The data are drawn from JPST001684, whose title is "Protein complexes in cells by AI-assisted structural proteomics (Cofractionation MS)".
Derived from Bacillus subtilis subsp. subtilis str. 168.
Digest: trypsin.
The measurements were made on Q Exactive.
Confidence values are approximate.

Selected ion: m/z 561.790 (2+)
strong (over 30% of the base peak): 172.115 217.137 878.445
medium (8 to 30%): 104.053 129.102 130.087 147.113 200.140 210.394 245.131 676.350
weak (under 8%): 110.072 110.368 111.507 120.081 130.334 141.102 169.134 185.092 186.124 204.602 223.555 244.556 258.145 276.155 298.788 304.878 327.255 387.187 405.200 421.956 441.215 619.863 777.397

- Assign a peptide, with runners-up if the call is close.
  - MITTGTIEEK (99%)

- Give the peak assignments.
  - a2, 217.137
- y8, 878.445
- imm M, 104.053
- b2, 245.131
- y1, 147.113
- y1-H2O, 129.102
- y1-NH3, 130.087
- y6, 676.350
- y3, 405.200
- y7, 777.397
- y2-H2O, 258.145
- y3-H2O, 387.187
- y2, 276.155